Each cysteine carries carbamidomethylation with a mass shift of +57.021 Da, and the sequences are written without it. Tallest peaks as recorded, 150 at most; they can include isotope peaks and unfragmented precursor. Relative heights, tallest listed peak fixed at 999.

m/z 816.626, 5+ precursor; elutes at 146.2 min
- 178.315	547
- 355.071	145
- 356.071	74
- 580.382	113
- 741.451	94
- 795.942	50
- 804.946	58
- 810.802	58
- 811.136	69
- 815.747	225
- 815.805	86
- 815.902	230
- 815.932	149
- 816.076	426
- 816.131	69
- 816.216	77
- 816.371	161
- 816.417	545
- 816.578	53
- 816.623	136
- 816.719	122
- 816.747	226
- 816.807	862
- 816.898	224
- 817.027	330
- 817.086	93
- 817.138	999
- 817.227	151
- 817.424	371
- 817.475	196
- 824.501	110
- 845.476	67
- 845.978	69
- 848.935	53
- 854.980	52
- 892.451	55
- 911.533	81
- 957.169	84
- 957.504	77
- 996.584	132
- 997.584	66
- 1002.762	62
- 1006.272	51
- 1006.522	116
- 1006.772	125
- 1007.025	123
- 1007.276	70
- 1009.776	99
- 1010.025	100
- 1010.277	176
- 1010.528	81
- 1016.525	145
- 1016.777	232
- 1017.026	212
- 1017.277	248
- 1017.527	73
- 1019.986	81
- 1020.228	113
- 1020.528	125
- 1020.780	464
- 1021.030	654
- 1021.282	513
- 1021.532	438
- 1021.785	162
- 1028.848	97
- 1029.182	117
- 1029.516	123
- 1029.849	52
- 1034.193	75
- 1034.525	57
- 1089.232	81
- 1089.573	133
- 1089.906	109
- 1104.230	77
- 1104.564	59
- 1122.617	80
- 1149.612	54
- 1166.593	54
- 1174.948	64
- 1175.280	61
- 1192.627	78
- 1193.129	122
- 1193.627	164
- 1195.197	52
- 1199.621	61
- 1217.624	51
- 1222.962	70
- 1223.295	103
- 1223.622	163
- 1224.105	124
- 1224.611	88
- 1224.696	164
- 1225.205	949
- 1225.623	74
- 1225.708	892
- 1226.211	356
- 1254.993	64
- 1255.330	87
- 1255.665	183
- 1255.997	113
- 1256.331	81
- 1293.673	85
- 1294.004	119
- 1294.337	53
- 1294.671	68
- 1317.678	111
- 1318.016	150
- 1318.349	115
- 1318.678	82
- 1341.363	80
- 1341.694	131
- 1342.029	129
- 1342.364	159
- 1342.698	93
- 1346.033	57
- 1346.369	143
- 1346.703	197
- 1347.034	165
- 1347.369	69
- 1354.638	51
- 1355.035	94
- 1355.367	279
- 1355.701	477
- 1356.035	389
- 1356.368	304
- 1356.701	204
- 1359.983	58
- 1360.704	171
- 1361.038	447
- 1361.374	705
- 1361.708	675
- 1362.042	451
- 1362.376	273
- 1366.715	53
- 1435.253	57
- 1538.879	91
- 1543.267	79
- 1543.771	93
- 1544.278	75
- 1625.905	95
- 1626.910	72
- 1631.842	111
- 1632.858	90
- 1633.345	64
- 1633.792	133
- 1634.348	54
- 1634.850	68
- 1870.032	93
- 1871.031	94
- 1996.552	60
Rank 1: NADLQVLKPEPELVYEDLRGSVTFHCALGPEVANVAK
Confidence in the match: highly likely
Modifications: only the fixed ones
Molecular formula: C181H288N48O57S
Share of listed intensity explained: 15%
Bond coverage: 5 of 36
Protein: Polymeric immunoglobulin receptor (PIGR, P01833)
Organism: Homo sapiens
Observed mass: 4078.094 Da
Marked peaks: 1034.193 -> y28+++; 848.935 -> z16++; 892.451 -> z17++; 1028.848 -> z28+++; 1254.993 -> z34+++; 996.584 -> c9; 1192.627 -> c21++; 1293.673 -> c35+++; 816.623 -> p^5; 1020.528 -> p++++; 997.584 -> c9 isotope; 1020.780 -> p++++ isotope; 1021.030 -> p++++ 2nd isotope; 1021.282 -> p++++ 3rd isotope; 1029.182 -> z28+++ isotope; 1029.516 -> z28+++ 2nd isotope; 1029.849 -> z28+++ 3rd isotope; 1034.525 -> y28+++ isotope; 1193.129 -> c21++ isotope; 1193.627 -> c21++ 2nd isotope; 1255.330 -> z34+++ isotope; 1255.665 -> z34+++ 2nd isotope; 1255.997 -> z34+++ 3rd isotope; 1294.004 -> c35+++ isotope; 1294.337 -> c35+++ 2nd isotope; 1294.671 -> c35+++ 3rd isotope

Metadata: Sampled organism(s): Homo sapiens. Experimental condition: method: Orbitrap Fusion Lumos, trypsin digest, EThcD. Peptides were produced with trypsin as the protease. Fragmentation: EThcD.